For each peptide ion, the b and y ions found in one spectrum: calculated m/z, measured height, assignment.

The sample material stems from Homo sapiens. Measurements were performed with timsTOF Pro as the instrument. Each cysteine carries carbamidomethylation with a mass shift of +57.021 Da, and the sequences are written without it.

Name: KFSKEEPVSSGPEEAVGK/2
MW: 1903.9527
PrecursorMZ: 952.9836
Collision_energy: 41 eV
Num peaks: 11
374.2398 84 y(4)
491.2976 83 b(4)
503.2824 83 y(5)
620.3402 100 b(5)
632.3250 68 y(6)
729.3777 50 y(7)
749.3828 66 b(6)
945.5040 32 b(8)
960.4633 30 y(10)
1156.5845 57 y(12)
1402.6849 13 b(13)

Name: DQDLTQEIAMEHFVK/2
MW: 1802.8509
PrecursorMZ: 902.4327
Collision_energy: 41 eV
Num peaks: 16
244.0928 65 b(2)
359.1198 100 b(3)
393.2496 20 y(3)
472.2038 52 b(4)
530.3085 37 y(4)
573.2515 38 b(5)
659.3511 35 y(5)
701.3101 31 b(6)
790.3916 7 y(6)
830.3527 7 b(7)
861.4287 44 y(7)
943.4367 16 b(8)
974.5128 38 y(8)
1014.4738 8 b(9)
1103.5554 29 y(9)
1332.6616 14 y(11)

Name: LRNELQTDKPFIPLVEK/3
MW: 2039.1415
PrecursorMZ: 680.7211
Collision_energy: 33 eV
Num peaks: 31
270.1924 13 b(2)
276.1554 25 y(2)
375.2238 37 y(3)
384.2354 30 b(3)
471.7866 24 y(8)^2
485.7513 28 b(8)^2
513.2780 28 b(4)
535.8340 57 y(9)^2
549.7988 100 b(9)^2
585.3607 68 y(5)
593.3475 49 y(10)^2
598.3251 36 b(10)^2
626.3621 56 b(5)
643.8714 49 y(11)^2
671.8593 45 b(11)^2
698.4447 12 y(6)
728.4014 54 b(12)^2
754.4206 64 b(6)
833.4698 29 b(14)^2
845.5131 45 y(7)
855.4683 40 b(7)
883.0040 58 b(15)^2
885.9855 17 y(15)^2
942.5659 54 y(8)
947.5253 17 b(16)^2
970.4952 49 b(8)
1070.6609 7 y(9)
1098.5902 42 b(9)
1185.6877 8 y(10)
1195.6429 23 b(10)
1342.7114 40 b(11)

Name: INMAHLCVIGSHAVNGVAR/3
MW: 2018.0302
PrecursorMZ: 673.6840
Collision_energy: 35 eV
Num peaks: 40
228.1343 45 b(2)
246.1561 19 y(2)
308.1823 22 y(6)^2
345.2245 12 y(3)
359.1747 3 b(3)
402.2459 28 y(4)
412.2303 65 y(8)^2
420.6964 15 b(7)^2
430.2119 24 b(4)
455.7463 16 y(9)^2
484.2570 29 y(10)^2
516.2889 73 y(5)
540.7991 22 y(11)^2
555.2833 19 b(10)^2
567.2708 27 b(5)
590.3333 17 y(12)^2
598.7994 8 b(11)^2
615.3573 100 y(6)
667.3288 15 b(12)^2
670.3486 35 y(13)^2
680.3549 40 b(6)
686.3944 93 y(7)
702.8474 12 b(13)^2
726.8906 19 y(14)^2
752.3816 21 b(14)^2
795.4201 61 y(15)^2
823.4533 18 y(8)
830.9387 7 y(16)^2
837.9138 6 b(16)^2
840.3855 23 b(7)
896.4589 35 y(17)^2
910.4854 30 y(9)
939.4539 21 b(8)
953.4803 47 y(18)^2
967.5068 28 y(10)
1080.5908 19 y(11)
1109.5594 14 b(10)
1179.6593 19 y(12)
1196.5914 8 b(11)
1339.6899 20 y(13)

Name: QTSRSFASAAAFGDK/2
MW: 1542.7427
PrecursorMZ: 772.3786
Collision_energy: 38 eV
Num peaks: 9
466.2296 55 y(4)
473.2467 74 b(4)
537.2667 33 y(5)
679.3409 76 y(7)
707.3471 44 b(6)
837.4101 32 y(9)
984.4785 58 y(10)
1071.5105 100 y(11)
1397.6444 30 b(14)

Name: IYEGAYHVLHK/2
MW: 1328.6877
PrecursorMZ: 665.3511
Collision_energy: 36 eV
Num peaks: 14
277.1547 68 b(2)
284.1717 88 y(2)
397.2558 75 y(3)
496.3242 86 y(4)
534.2559 45 b(5)
633.3831 40 y(5)
796.4464 68 y(6)
834.3781 80 b(7)
867.4835 32 y(7)
924.5050 100 y(8)
933.4465 91 b(8)
1046.5305 34 b(9)
1053.5476 34 y(9)
1216.6110 17 y(10)

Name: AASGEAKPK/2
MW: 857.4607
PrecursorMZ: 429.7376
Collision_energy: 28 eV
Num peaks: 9
244.1656 36 y(2)
287.1350 76 b(4)
372.2605 26 y(3)
416.1776 74 b(5)
443.2976 57 y(4)
572.3402 34 y(5)
629.3617 53 y(6)
716.3937 100 y(7)
787.4308 34 y(8)